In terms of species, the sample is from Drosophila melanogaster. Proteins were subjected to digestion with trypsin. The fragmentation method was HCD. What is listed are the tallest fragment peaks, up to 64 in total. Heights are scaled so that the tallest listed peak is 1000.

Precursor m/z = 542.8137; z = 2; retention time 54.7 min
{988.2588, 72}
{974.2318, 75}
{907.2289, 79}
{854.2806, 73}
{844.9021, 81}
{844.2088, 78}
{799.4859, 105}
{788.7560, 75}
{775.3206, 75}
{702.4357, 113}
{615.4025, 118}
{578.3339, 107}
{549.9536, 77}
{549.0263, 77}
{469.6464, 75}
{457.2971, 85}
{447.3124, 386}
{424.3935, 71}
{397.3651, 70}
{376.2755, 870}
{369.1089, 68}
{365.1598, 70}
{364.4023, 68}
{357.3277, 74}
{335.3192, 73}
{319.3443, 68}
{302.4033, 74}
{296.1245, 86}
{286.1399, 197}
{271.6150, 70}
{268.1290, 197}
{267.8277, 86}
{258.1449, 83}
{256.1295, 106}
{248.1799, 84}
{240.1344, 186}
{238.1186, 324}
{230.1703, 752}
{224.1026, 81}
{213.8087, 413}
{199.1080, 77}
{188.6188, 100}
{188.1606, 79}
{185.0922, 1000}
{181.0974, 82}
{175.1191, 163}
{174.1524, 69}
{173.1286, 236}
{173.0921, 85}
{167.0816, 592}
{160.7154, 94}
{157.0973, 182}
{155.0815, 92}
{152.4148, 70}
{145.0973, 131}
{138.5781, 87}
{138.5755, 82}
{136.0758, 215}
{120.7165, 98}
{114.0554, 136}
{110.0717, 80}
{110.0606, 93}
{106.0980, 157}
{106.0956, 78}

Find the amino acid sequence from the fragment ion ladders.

At charge 2+, a precursor m/z of 542.8137 gives a neutral mass of 1083.613 Da.

Stepping through the y ions from the C-terminus, beginning from water plus a proton (19.018):
y1 376.2755: +357.2577 = K(+229.16)
y2 447.3124: +71.0369 = A
y4 615.4025: +168.0901 = a gap (could be A + P, in either order)
y5 702.4357: +87.0332 = S
y6 799.4859: +97.0502 = P
Beyond the last y ion, up to the whole peptide (MH+): 285.13 = a gap (could be E + R, or V + W, in either order)

b ions: N-terminus first, starting mass one proton (1.007):
b1 114.0554: +113.0481 = A with the terminal +42.01
b2 185.0922: +71.0368 = A
b3 286.1399: +101.0477 = T

Sequence with mass gaps: [Acetyl]-AATPS(168.0901 Da)AK[TMT6plex].

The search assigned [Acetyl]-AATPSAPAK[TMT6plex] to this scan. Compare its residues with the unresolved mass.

AP accounts for the 168.0901 gap (calc. 168.090).
Peptide mass: 1083.613 Da (calculated).

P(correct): 99%
Interpreted peaks: [(114.06, "b1"), (157.10, "a2"), (167.08, "b2-H2O"), (185.09, "b2"), (230.17, "cleaved tag"), (238.12, "int. PSA-H2O"), (240.13, "int. APA"), (256.13, "int. PSA"), (258.14, "a3"), (268.13, "b3-H2O"), (286.14, "b3"), (376.28, "y1"), (447.31, "y2"), (615.40, "y4"), (702.44, "y5"), (799.49, "y6")]